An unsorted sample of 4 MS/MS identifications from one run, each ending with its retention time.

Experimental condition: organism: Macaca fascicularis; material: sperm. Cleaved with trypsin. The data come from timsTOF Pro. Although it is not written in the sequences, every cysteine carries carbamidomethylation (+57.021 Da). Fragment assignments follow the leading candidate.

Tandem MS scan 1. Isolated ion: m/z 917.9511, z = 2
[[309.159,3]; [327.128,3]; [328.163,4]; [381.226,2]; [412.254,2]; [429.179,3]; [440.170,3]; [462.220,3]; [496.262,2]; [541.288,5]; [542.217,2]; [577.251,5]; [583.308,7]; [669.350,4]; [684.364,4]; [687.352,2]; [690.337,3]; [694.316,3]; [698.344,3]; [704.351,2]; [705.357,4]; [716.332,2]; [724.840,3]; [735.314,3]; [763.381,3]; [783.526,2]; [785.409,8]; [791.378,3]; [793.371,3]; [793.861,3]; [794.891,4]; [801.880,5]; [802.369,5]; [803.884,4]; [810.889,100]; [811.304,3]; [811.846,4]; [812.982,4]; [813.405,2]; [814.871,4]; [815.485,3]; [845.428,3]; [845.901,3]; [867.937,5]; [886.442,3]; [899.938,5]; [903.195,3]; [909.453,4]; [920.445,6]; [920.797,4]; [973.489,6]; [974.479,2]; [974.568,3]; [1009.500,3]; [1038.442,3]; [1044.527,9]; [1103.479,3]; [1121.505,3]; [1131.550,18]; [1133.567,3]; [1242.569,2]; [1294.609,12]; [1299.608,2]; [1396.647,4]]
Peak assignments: 381.23 [y3] | 541.29 [b5] | 583.31 [y5] | 684.36 [y6] | 698.34 [y13^2] | 704.35 [b6] | 785.41 [y7] | 791.38 [b7] | 801.88 [y15-H2O^2] | 802.37 [y15-NH3^2] | 810.89 [y15^2] | 886.44 [y8] | 909.45 [precursor-NH3^2] | 973.49 [y9] | 1044.53 [y10] | 1131.55 [y11] | 1133.57 [b11-H2O] | 1294.61 [y12]
Proposed peptides:
1. TLPQTYSASTTTTTPHK (prob. 99%)
Eluted at 11.0 min

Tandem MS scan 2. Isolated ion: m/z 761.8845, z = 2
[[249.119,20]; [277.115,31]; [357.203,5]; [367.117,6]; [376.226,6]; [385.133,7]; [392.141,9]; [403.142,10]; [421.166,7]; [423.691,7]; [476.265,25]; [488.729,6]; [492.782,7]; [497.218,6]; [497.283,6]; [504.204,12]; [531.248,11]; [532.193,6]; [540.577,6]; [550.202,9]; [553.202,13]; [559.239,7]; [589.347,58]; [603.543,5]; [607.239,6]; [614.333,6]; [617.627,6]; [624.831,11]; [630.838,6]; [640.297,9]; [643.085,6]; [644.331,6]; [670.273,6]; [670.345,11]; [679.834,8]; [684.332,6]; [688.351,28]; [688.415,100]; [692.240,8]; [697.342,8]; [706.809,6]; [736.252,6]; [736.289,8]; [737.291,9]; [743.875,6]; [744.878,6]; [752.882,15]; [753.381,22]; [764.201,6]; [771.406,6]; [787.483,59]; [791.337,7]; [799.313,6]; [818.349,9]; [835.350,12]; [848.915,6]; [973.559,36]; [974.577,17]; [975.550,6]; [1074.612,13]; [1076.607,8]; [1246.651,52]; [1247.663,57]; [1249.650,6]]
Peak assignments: 249.12 [a2] | 277.12 [b2] | 392.14 [b3] | 403.14 [internal EN(+0.98)GT] | 476.27 [y4] | 532.19 [b5-H2O] | 550.20 [b5] | 589.35 [y5] | 679.83 [y12-NH3^2] | 688.35 [y12^2] | 688.42 [y6] | 736.29 [b6] | 752.88 [precursor-H2O^2] | 753.38 [precursor-H2O^2 13C] | 787.48 [y7] | 835.35 [b7] | 973.56 [y8] | 1074.61 [y9] | 1246.65 [y11] | 1247.66 [y11 13C]
Proposed peptides:
1. FEN(+0.98)GTWVVLTDLK (prob. 99%)
Eluted at 68.0 min

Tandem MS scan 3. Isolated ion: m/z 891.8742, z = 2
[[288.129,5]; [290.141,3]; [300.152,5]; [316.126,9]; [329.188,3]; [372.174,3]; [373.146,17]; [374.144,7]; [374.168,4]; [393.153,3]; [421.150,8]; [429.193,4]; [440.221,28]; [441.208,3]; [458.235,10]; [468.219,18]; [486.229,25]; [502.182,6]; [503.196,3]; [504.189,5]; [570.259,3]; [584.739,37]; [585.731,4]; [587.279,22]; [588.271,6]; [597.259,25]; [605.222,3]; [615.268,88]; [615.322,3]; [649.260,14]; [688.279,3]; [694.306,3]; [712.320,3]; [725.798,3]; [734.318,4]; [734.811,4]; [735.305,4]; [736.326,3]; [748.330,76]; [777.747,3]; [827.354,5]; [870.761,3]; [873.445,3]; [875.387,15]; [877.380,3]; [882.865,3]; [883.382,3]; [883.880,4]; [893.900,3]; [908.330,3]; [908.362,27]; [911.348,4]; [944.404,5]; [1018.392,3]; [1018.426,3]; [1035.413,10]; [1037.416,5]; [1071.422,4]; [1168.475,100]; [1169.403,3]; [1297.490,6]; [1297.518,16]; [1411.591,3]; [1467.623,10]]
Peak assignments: 288.13 [a2] | 300.15 [internal GLE] | 316.13 [b2] | 373.15 [b3] | 421.15 [internal PYC] | 458.24 [a4] | 468.22 [b4-H2O] | 486.23 [b4] | 584.74 [y9^2] | 587.28 [a5] | 597.26 [b5-H2O] | 615.27 [b5] | 649.26 [y10^2] | 694.31 [b6-H2O] | 712.32 [b6] | 725.80 [y12-NH3^2] | 734.32 [y12^2] | 748.33 [y6] | 827.35 [y13^2] | 875.39 [b7] | 882.87 [precursor-H2O^2] | 908.36 [y7] | 1035.41 [b8] | 1071.42 [y8] | 1168.48 [y9] | 1297.52 [y10] | 1467.62 [y12]
Proposed peptides:
1. EWGLEPYCPSTCQR (prob. 99%)
Eluted at 37.8 min

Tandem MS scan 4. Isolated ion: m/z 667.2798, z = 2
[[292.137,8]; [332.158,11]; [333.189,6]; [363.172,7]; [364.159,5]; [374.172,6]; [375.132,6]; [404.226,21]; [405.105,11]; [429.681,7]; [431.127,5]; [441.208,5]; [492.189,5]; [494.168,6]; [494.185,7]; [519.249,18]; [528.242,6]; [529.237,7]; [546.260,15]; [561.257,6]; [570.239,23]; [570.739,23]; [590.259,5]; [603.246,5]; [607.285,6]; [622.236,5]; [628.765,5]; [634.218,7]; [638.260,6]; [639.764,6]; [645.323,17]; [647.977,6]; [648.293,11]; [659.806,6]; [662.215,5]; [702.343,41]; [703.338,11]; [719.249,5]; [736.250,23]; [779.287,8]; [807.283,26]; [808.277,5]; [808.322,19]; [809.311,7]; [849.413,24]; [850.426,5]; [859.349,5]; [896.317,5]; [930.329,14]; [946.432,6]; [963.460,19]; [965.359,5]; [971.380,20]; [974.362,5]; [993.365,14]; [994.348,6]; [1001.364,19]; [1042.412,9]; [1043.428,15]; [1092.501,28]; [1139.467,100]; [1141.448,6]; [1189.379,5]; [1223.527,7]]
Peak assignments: 292.14 [b3] | 332.16 [internal PAY] | 333.19 [y2] | 363.17 [b4] | 404.23 [y3] | 405.11 [internal CED] | 519.25 [y4] | 570.24 [y9^2] | 570.74 [y9^2 13C] | 648.29 [y5] | 736.25 [internal PAYCED] | 808.32 [y6] | 930.33 [b8] | 971.38 [y7] | 1001.36 [b9] | 1042.41 [y8] | 1139.47 [y9]
Proposed peptides:
1. GHPAYCEDAWK (prob. 99%)
Eluted at 25.0 min